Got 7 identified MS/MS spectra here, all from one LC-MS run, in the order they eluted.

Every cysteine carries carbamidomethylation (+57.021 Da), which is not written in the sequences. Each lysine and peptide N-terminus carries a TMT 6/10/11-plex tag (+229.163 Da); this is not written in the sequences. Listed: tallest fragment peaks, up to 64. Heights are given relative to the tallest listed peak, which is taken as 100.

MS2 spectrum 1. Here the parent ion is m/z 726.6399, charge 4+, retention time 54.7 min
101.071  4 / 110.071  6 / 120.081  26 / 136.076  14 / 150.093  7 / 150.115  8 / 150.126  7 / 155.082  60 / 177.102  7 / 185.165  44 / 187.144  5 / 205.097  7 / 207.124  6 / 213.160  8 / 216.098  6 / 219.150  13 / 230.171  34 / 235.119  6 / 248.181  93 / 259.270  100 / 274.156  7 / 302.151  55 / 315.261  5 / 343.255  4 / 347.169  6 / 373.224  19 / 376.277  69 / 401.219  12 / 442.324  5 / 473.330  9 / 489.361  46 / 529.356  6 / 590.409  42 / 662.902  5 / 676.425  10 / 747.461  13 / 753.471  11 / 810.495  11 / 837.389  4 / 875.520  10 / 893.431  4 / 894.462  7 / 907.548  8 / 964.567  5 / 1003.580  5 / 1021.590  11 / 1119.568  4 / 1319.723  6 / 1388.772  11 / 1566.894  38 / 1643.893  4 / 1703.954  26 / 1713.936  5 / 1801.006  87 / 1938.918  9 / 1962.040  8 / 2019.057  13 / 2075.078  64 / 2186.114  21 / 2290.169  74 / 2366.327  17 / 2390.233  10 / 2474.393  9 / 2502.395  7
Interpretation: VIPGFVSQGGCPHGTGTGGPGYTIK via the M+1 peak [high, 90%]
Peak labels:
101.071  4 [Imm-Q] / 110.071  6 [Imm-H] / 120.081  26 [Imm-F] / 136.076  14 [Imm-Y] / 150.093  7 [unassigned] / 150.115  8 [unassigned] / 150.126  7 [unassigned] / 155.082  60 [unassigned] / 177.102  7 [unassigned] / 185.165  44 [unassigned] / 187.144  5 [unassigned] / 205.097  7 [unassigned] / 207.124  6 [unassigned] / 213.160  8 [unassigned] / 216.098  6 [internal GTG] / 219.150  13 [unassigned] / 230.171  34 [intact tag] / 235.119  6 [unassigned] / 248.181  93 [unassigned] / 259.270  100 [unassigned] / 274.156  7 [unassigned] / 302.151  55 [internal PGF] / 315.261  5 [unassigned] / 343.255  4 [unassigned] / 347.169  6 [unassigned] / 373.224  19 [unassigned] / 376.277  69 [y1] / 401.219  12 [internal PGFV] / 442.324  5 [b2] / 473.330  9 [unassigned] / 489.361  46 [y2] / 529.356  6 [unassigned] / 590.409  42 [y3] / 662.902  5 [unassigned] / 676.425  10 [unassigned] / 747.461  13 [unassigned] / 753.471  11 [y4] / 810.495  11 [y5] / 837.389  4 [unassigned] / 875.520  10 [unassigned] / 893.431  4 [unassigned] / 894.462  7 [unassigned] / 907.548  8 [y6] / 964.567  5 [y7] / 1003.580  5 [y8-H2O] / 1021.590  11 [y8] / 1119.568  4 [unassigned] / 1319.723  6 [y12-H2O] / 1388.772  11 [unassigned] / 1566.894  38 [unassigned] / 1643.893  4 [unassigned] / 1703.954  26 [unassigned] / 1713.936  5 [unassigned] / 1801.006  87 [unassigned] / 1938.918  9 [unassigned] / 1962.040  8 [unassigned] / 2019.057  13 [unassigned] / 2075.078  64 [unassigned] / 2186.114  21 [unassigned] / 2290.169  74 [unassigned] / 2366.327  17 [unassigned] / 2390.233  10 [unassigned] / 2474.393  9 [unassigned] / 2502.395  7 [unassigned]

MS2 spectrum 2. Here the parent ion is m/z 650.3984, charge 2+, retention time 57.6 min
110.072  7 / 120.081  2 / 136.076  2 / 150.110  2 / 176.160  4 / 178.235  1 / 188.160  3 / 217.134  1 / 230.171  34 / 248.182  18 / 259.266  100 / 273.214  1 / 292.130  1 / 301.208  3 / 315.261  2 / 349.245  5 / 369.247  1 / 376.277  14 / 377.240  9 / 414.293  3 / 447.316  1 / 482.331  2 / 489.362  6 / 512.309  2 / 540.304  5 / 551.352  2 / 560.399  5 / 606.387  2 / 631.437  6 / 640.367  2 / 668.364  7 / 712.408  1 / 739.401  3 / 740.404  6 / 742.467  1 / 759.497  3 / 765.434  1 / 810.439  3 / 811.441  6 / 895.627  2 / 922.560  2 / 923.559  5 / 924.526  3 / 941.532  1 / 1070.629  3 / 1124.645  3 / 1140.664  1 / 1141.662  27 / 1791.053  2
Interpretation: FYQAALK via the M+1 peak [very high, 99%]
Peak labels:
110.072  7 [unassigned] / 120.081  2 [Imm-F] / 136.076  2 [Imm-Y] / 150.110  2 [unassigned] / 176.160  4 [unassigned] / 178.235  1 [unassigned] / 188.160  3 [unassigned] / 217.134  1 [unassigned] / 230.171  34 [intact tag] / 248.182  18 [unassigned] / 259.266  100 [unassigned] / 273.214  1 [unassigned] / 292.130  1 [unassigned] / 301.208  3 [unassigned] / 315.261  2 [unassigned] / 349.245  5 [a1] / 369.247  1 [unassigned] / 376.277  14 [y1] / 377.240  9 [b1] / 414.293  3 [unassigned] / 447.316  1 [unassigned] / 482.331  2 [unassigned] / 489.362  6 [y2] / 512.309  2 [a2] / 540.304  5 [b2] / 551.352  2 [unassigned] / 560.399  5 [y3] / 606.387  2 [unassigned] / 631.437  6 [y4] / 640.367  2 [a3] / 668.364  7 [b3] / 712.408  1 [unassigned] / 739.401  3 [b4] / 740.404  6 [b4 iso1] / 742.467  1 [y5-NH3] / 759.497  3 [y5] / 765.434  1 [unassigned] / 810.439  3 [b5] / 811.441  6 [b5 iso1] / 895.627  2 [unassigned] / 922.560  2 [y6] / 923.559  5 [y6 iso1] / 924.526  3 [unassigned] / 941.532  1 [unassigned] / 1070.629  3 [unassigned] / 1124.645  3 [unassigned] / 1140.664  1 [unassigned] / 1141.662  27 [unassigned] / 1791.053  2 [unassigned]

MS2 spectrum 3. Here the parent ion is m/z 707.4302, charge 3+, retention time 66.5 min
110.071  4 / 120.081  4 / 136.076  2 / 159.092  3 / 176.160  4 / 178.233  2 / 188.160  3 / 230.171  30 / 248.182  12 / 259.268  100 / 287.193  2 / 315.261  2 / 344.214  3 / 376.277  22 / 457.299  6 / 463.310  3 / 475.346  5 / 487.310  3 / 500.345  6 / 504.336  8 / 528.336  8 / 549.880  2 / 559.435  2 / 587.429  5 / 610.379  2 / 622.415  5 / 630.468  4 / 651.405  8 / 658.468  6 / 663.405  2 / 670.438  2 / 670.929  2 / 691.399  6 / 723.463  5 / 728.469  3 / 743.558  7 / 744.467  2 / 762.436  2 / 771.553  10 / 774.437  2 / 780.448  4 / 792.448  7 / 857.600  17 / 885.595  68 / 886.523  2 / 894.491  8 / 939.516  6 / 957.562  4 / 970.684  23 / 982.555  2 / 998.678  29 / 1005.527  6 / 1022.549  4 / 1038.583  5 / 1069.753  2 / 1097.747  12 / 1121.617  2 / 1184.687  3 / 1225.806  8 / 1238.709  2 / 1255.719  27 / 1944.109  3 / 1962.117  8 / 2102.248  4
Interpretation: KALNIVQNEFQK via the M+1 peak [very high, 99%]
Peak labels:
110.071  4 [unassigned] / 120.081  4 [Imm-F] / 136.076  2 [unassigned] / 159.092  3 [unassigned] / 176.160  4 [unassigned] / 178.233  2 [unassigned] / 188.160  3 [unassigned] / 230.171  30 [intact tag] / 248.182  12 [unassigned] / 259.268  100 [unassigned] / 287.193  2 [unassigned] / 315.261  2 [unassigned] / 344.214  3 [unassigned] / 376.277  22 [y1] / 457.299  6 [unassigned] / 463.310  3 [unassigned] / 475.346  5 [unassigned] / 487.310  3 [y2-NH3] / 500.345  6 [unassigned] / 504.336  8 [y2] / 528.336  8 [unassigned] / 549.880  2 [unassigned] / 559.435  2 [a1] / 587.429  5 [b1] / 610.379  2 [unassigned] / 622.415  5 [unassigned] / 630.468  4 [a2] / 651.405  8 [y3] / 658.468  6 [b2] / 663.405  2 [unassigned] / 670.438  2 [unassigned] / 670.929  2 [unassigned] / 691.399  6 [unassigned] / 723.463  5 [unassigned] / 728.469  3 [unassigned] / 743.558  7 [a3] / 744.467  2 [unassigned] / 762.436  2 [y4-H2O] / 771.553  10 [b3] / 774.437  2 [unassigned] / 780.448  4 [y4] / 792.448  7 [unassigned] / 857.600  17 [a4] / 885.595  68 [b4] / 886.523  2 [unassigned] / 894.491  8 [y5] / 939.516  6 [unassigned] / 957.562  4 [unassigned] / 970.684  23 [a5] / 982.555  2 [unassigned] / 998.678  29 [b5] / 1005.527  6 [y6-NH3] / 1022.549  4 [y6] / 1038.583  5 [unassigned] / 1069.753  2 [a6] / 1097.747  12 [b6] / 1121.617  2 [y7] / 1184.687  3 [unassigned] / 1225.806  8 [b7] / 1238.709  2 [unassigned] / 1255.719  27 [unassigned] / 1944.109  3 [unassigned] / 1962.117  8 [unassigned] / 2102.248  4 [unassigned]

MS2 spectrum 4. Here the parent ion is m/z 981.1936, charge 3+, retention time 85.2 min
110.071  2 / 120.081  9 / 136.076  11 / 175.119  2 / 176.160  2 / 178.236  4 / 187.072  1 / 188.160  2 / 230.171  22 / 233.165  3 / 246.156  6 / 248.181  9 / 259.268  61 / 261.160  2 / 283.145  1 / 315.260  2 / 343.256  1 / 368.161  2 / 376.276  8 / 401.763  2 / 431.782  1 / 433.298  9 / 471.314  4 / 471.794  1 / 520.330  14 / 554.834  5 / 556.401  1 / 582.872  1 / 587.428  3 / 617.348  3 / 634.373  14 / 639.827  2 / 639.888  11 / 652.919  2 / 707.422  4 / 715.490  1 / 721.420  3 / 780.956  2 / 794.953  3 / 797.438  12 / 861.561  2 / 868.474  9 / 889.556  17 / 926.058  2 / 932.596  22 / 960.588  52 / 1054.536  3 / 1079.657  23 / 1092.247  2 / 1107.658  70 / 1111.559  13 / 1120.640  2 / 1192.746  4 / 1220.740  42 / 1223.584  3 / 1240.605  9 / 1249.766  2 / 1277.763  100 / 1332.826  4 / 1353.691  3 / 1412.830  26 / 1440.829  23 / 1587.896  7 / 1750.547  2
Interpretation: KGASSAFLGYFIEGGEAYNSGK via the M+1 peak [very high, 99%]
Peak labels:
110.071  2 [unassigned] / 120.081  9 [Imm-F] / 136.076  11 [Imm-Y] / 175.119  2 [unassigned] / 176.160  2 [unassigned] / 178.236  4 [unassigned] / 187.072  1 [internal EG] / 188.160  2 [unassigned] / 230.171  22 [intact tag] / 233.165  3 [internal FL-CO] / 246.156  6 [unassigned] / 248.181  9 [unassigned] / 259.268  61 [unassigned] / 261.160  2 [internal FL] / 283.145  1 [unassigned] / 315.260  2 [unassigned] / 343.256  1 [unassigned] / 368.161  2 [internal GYF] / 376.276  8 [y1] / 401.763  2 [b4++] / 431.782  1 [unassigned] / 433.298  9 [y2] / 471.314  4 [unassigned] / 471.794  1 [b6-H2O++] / 520.330  14 [y3] / 554.834  5 [unassigned] / 556.401  1 [unassigned] / 582.872  1 [unassigned] / 587.428  3 [b1] / 617.348  3 [y4-NH3] / 634.373  14 [y4] / 639.827  2 [unassigned] / 639.888  11 [unassigned] / 652.919  2 [unassigned] / 707.422  4 [unassigned] / 715.490  1 [b3] / 721.420  3 [unassigned] / 780.956  2 [unassigned] / 794.953  3 [unassigned] / 797.438  12 [y5] / 861.561  2 [a5] / 868.474  9 [y6] / 889.556  17 [b5] / 926.058  2 [unassigned] / 932.596  22 [a6] / 960.588  52 [b6] / 1054.536  3 [y8] / 1079.657  23 [a7] / 1092.247  2 [unassigned] / 1107.658  70 [b7] / 1111.559  13 [y9] / 1120.640  2 [unassigned] / 1192.746  4 [a8] / 1220.740  42 [b8] / 1223.584  3 [y10-NH3] / 1240.605  9 [y10] / 1249.766  2 [a9] / 1277.763  100 [b9] / 1332.826  4 [unassigned] / 1353.691  3 [y11] / 1412.830  26 [a10] / 1440.829  23 [b10] / 1587.896  7 [b11] / 1750.547  2 [unassigned]

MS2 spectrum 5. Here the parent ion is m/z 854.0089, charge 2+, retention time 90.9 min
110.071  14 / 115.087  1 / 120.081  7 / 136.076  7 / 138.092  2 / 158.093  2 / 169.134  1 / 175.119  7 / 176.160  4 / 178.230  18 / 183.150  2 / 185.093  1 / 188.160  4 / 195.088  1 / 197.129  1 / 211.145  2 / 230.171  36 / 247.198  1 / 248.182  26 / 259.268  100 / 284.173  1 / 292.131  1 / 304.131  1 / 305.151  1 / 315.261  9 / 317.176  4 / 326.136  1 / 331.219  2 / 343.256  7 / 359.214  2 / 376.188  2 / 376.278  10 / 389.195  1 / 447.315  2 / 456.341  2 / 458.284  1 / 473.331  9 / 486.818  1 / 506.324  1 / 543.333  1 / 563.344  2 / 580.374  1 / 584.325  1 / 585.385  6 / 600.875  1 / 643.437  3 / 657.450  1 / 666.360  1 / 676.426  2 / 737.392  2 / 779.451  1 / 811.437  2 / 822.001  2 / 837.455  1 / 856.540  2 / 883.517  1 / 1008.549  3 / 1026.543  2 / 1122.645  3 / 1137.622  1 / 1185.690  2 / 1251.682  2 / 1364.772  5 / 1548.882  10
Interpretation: ILEIGTAIGYSAIR via the M+1 peak [high, 90%]
Peak labels:
110.071  14 [unassigned] / 115.087  1 [unassigned] / 120.081  7 [unassigned] / 136.076  7 [Imm-Y] / 138.092  2 [unassigned] / 158.093  2 [y1-NH3] / 169.134  1 [unassigned] / 175.119  7 [y1] / 176.160  4 [unassigned] / 178.230  18 [unassigned] / 183.150  2 [unassigned] / 185.093  1 [unassigned] / 188.160  4 [unassigned] / 195.088  1 [unassigned] / 197.129  1 [unassigned] / 211.145  2 [unassigned] / 230.171  36 [intact tag] / 247.198  1 [unassigned] / 248.182  26 [unassigned] / 259.268  100 [unassigned] / 284.173  1 [unassigned] / 292.131  1 [unassigned] / 304.131  1 [unassigned] / 305.151  1 [unassigned] / 315.261  9 [a1] / 317.176  4 [unassigned] / 326.136  1 [unassigned] / 331.219  2 [unassigned] / 343.256  7 [b1] / 359.214  2 [unassigned] / 376.188  2 [unassigned] / 376.278  10 [unassigned] / 389.195  1 [unassigned] / 447.315  2 [unassigned] / 456.341  2 [b2] / 458.284  1 [unassigned] / 473.331  9 [unassigned] / 486.818  1 [unassigned] / 506.324  1 [unassigned] / 543.333  1 [unassigned] / 563.344  2 [unassigned] / 580.374  1 [unassigned] / 584.325  1 [unassigned] / 585.385  6 [b3] / 600.875  1 [unassigned] / 643.437  3 [unassigned] / 657.450  1 [unassigned] / 666.360  1 [y6] / 676.426  2 [unassigned] / 737.392  2 [unassigned] / 779.451  1 [y7] / 811.437  2 [unassigned] / 822.001  2 [unassigned] / 837.455  1 [unassigned] / 856.540  2 [b6] / 883.517  1 [unassigned] / 1008.549  3 [y10] / 1026.543  2 [unassigned] / 1122.645  3 [unassigned] / 1137.622  1 [unassigned] / 1185.690  2 [unassigned] / 1251.682  2 [unassigned] / 1364.772  5 [unassigned] / 1548.882  10 [unassigned]

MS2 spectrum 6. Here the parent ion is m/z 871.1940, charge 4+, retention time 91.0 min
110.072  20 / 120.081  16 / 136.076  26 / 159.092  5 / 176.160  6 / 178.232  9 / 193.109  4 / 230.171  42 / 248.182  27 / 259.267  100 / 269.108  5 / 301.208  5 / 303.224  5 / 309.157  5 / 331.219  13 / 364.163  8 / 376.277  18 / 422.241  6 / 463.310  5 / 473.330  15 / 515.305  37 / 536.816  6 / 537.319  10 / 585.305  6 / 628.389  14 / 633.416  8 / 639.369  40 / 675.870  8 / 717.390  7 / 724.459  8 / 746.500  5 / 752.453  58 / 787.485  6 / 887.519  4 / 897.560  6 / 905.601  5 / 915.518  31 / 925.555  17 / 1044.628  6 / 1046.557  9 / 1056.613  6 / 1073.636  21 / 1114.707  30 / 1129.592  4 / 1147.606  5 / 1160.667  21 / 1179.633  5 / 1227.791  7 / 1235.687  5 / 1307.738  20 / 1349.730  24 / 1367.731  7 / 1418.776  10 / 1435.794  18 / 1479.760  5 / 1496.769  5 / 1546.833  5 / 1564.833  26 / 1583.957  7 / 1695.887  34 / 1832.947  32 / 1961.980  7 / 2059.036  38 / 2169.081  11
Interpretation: TPPNLYMTFQPEHMEQFSPMEALRK via the M+1 peak [very high, 98%]
Peak labels:
110.072  20 [Imm-H] / 120.081  16 [Imm-F] / 136.076  26 [Imm-Y] / 159.092  5 [unassigned] / 176.160  6 [unassigned] / 178.232  9 [unassigned] / 193.109  4 [unassigned] / 230.171  42 [intact tag] / 248.182  27 [unassigned] / 259.267  100 [unassigned] / 269.108  5 [internal HM] / 301.208  5 [unassigned] / 303.224  5 [a1] / 309.157  5 [internal PPN] / 331.219  13 [b1] / 364.163  8 [internal PEH] / 376.277  18 [y1] / 422.241  6 [internal PPNL] / 463.310  5 [unassigned] / 473.330  15 [unassigned] / 515.305  37 [unassigned] / 536.816  6 [unassigned] / 537.319  10 [y7++] / 585.305  6 [internal PPNLY] / 628.389  14 [unassigned] / 633.416  8 [unassigned] / 639.369  40 [b4] / 675.870  8 [unassigned] / 717.390  7 [unassigned] / 724.459  8 [a5] / 746.500  5 [unassigned] / 752.453  58 [b5] / 787.485  6 [unassigned] / 887.519  4 [a6] / 897.560  6 [unassigned] / 905.601  5 [unassigned] / 915.518  31 [b6] / 925.555  17 [unassigned] / 1044.628  6 [unassigned] / 1046.557  9 [b7] / 1056.613  6 [y7-NH3] / 1073.636  21 [y7] / 1114.707  30 [unassigned] / 1129.592  4 [b8-H2O] / 1147.606  5 [b8] / 1160.667  21 [y8] / 1179.633  5 [unassigned] / 1227.791  7 [unassigned] / 1235.687  5 [unassigned] / 1307.738  20 [y9] / 1349.730  24 [unassigned] / 1367.731  7 [unassigned] / 1418.776  10 [y10-NH3] / 1435.794  18 [y10] / 1479.760  5 [unassigned] / 1496.769  5 [unassigned] / 1546.833  5 [y11-H2O] / 1564.833  26 [y11] / 1583.957  7 [unassigned] / 1695.887  34 [y12] / 1832.947  32 [y13] / 1961.980  7 [y14] / 2059.036  38 [y15] / 2169.081  11 [y16-H2O]

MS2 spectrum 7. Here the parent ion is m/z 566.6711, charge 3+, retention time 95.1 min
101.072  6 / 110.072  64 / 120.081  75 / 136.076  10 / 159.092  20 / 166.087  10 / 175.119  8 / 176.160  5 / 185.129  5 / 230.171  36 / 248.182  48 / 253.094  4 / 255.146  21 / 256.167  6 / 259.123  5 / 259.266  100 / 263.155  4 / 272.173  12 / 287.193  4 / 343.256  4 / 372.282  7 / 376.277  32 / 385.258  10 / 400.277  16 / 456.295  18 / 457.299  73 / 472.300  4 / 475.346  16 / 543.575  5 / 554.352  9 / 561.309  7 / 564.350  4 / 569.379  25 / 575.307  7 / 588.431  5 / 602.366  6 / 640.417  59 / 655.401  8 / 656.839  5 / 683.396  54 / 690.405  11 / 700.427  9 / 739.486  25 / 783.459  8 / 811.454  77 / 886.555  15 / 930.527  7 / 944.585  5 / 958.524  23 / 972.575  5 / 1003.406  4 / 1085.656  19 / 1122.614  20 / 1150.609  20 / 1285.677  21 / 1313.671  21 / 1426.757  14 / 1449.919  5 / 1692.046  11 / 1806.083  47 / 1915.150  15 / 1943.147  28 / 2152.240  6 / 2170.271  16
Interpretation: GIGPEQFVALALPR via the M+1 peak [very high, 99%]
Peak labels:
101.072  6 [Imm-Q] / 110.072  64 [unassigned] / 120.081  75 [Imm-F] / 136.076  10 [unassigned] / 159.092  20 [unassigned] / 166.087  10 [unassigned] / 175.119  8 [y1] / 176.160  5 [unassigned] / 185.129  5 [internal AL] / 230.171  36 [intact tag] / 248.182  48 [unassigned] / 253.094  4 [unassigned] / 255.146  21 [y2-NH3] / 256.167  6 [internal ALA] / 259.123  5 [unassigned] / 259.266  100 [unassigned] / 263.155  4 [unassigned] / 272.173  12 [y2] / 287.193  4 [b1] / 343.256  4 [unassigned] / 372.282  7 [a2] / 376.277  32 [unassigned] / 385.258  10 [y3] / 400.277  16 [b2] / 456.295  18 [y4] / 457.299  73 [b3] / 472.300  4 [unassigned] / 475.346  16 [unassigned] / 543.575  5 [unassigned] / 554.352  9 [b4] / 561.309  7 [unassigned] / 564.350  4 [unassigned] / 569.379  25 [y5] / 575.307  7 [unassigned] / 588.431  5 [unassigned] / 602.366  6 [unassigned] / 640.417  59 [y6] / 655.401  8 [a5] / 656.839  5 [unassigned] / 683.396  54 [b5] / 690.405  11 [unassigned] / 700.427  9 [unassigned] / 739.486  25 [y7] / 783.459  8 [a6] / 811.454  77 [b6] / 886.555  15 [y8] / 930.527  7 [a7] / 944.585  5 [unassigned] / 958.524  23 [b7] / 972.575  5 [unassigned] / 1003.406  4 [unassigned] / 1085.656  19 [unassigned] / 1122.614  20 [unassigned] / 1150.609  20 [unassigned] / 1285.677  21 [unassigned] / 1313.671  21 [unassigned] / 1426.757  14 [unassigned] / 1449.919  5 [unassigned] / 1692.046  11 [unassigned] / 1806.083  47 [unassigned] / 1915.150  15 [unassigned] / 1943.147  28 [unassigned] / 2152.240  6 [unassigned] / 2170.271  16 [unassigned]

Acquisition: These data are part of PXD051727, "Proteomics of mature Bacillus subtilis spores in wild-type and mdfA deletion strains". The specimen is from Bacillus subtilis PY79. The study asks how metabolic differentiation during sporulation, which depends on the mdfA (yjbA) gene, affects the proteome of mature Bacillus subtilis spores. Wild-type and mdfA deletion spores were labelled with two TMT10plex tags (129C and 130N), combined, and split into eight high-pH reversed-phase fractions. Sample details: strain: PY79; material: mature spores; extract: high pH reversed-phase peptide fraction; fraction: 7. Protein digestion was performed with trypsin. Mass spectrometer used: Orbitrap Fusion.